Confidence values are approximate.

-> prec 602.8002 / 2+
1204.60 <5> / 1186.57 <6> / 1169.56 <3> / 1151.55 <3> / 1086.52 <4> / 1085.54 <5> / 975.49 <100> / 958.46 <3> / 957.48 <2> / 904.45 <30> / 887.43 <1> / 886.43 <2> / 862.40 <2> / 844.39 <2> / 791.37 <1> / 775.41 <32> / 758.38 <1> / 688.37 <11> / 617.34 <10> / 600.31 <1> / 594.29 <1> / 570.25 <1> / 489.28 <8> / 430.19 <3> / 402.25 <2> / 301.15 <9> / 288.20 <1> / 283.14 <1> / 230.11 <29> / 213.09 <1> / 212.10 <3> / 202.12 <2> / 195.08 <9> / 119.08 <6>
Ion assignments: 202.12 a2; 212.10 b2-H2O; 213.09 b2-NH3; 230.11 b2; 283.14 b3-H2O; 288.20 y2; 301.15 b3; 402.25 y3; 430.19 b4; 489.28 y4; 570.25 b6-H2O; 594.29 precursor-NH3++; 600.31 y5-NH3; 617.34 y5; 688.37 y6; 758.38 y7-NH3; 775.41 y7; 886.43 y8-H2O; 887.43 y8-NH3; 904.45 y8; 957.48 y9-H2O; 958.46 y9-NH3; 975.49 y9; 1085.54 y10-H2O; 1086.52 y10-NH3; 1204.60 precursor
First choice: TQAESAQSNRL (secure)
Modifications: none; Chemical formula: C47H81N17O20; Monoisotopic mass: 1203.5844 Da; Precursor error: +1.2 ppm; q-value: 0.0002; Source protein: Glutamate-rich WD repeat-containing protein 1 (GRWD1, Q9BQ67); Species: Homo sapiens; Neutral mass: 1203.586 Da

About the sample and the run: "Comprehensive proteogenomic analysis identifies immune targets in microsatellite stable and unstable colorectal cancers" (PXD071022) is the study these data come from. Source organism: Homo sapiens. Recorded for this sample: material: primary tumor tissue (colon); clinical group: colorectal adenocarcinoma; extract: HLA class I peptides (W6/32 immunoprecipitation). Protease digestion: not performed. Instrument = Orbitrap Ascend.